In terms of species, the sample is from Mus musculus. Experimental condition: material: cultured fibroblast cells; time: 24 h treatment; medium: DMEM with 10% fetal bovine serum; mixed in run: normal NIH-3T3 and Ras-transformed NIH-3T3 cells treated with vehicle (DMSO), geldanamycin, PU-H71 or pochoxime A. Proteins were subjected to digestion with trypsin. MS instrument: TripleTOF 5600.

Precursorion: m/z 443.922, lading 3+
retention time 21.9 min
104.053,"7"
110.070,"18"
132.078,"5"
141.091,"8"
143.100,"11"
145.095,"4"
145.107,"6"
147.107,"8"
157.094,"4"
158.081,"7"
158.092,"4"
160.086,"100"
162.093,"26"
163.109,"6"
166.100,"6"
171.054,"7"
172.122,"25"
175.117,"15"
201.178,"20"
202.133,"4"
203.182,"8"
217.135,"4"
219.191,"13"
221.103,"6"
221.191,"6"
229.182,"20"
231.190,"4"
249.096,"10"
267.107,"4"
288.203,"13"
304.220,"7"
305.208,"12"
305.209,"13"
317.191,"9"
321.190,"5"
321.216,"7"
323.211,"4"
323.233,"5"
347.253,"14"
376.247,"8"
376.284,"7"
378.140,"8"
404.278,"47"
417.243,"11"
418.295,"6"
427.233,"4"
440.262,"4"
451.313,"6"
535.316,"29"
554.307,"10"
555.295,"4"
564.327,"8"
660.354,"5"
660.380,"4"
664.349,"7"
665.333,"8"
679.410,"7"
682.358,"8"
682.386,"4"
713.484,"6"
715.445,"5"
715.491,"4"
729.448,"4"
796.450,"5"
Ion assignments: y1 at 175.117, y2 at 288.203, y3 at 417.243, y4 at 554.307, y5 at 682.358, b1 at 404.278, b2 at 535.316, y1-NH3 at 158.092, y5-H2O at 664.349, y5-NH3 at 665.333, a1 at 376.284, Imm-M at 104.053, Imm-H at 110.070, whole tag at 305.209
Candidate: [iTRAQ8plex]-VMLQHELR [0.99]
PTMs: an iTRAQ 8-plex tag on the N-terminus | Bonds covered: 7 of 7 | Observed mass: 1328.744 Da | Residues the ladder does not order: none